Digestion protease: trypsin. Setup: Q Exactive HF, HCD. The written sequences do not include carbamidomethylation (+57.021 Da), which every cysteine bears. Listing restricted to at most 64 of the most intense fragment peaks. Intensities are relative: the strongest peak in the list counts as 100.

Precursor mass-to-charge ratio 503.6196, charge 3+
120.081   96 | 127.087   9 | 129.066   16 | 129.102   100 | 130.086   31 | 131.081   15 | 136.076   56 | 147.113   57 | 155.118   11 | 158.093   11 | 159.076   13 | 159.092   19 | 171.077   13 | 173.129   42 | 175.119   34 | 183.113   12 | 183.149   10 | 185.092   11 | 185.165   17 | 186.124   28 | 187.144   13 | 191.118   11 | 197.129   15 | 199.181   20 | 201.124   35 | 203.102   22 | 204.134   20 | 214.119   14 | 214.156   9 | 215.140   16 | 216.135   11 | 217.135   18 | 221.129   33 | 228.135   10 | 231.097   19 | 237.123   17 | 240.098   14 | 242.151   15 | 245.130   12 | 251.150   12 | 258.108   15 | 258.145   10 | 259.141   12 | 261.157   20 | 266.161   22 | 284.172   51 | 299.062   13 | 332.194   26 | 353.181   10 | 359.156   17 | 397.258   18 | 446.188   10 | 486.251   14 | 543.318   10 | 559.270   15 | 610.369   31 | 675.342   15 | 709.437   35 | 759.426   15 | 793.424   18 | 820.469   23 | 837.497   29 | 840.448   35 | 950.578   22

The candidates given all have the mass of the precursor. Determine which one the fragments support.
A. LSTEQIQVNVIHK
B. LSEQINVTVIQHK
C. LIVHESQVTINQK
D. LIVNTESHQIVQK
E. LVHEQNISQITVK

A, that is, LSTEQIQVNVIHK. Count of matched b and y ions: 9 for A, 3 for B, 1 for C, 1 for D and 1 for E.

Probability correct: 99%
Ions assigned: 147.113 = y(1), 284.172 = y(2), 397.258 = y(3), 610.369 = y(5), 709.437 = y(6), 837.497 = y(7), 950.578 = y(8), 201.124 = b(2), 559.270 = b(5), 129.102 = y(1)-H2O, 130.086 = y(1)-NH3, 266.161 = y(2)-H2O, 820.469 = y(7)-NH3, 183.113 = b(2)-H2O, 173.129 = a(2), 359.156 = int. TEQ, 446.188 = int. STEQ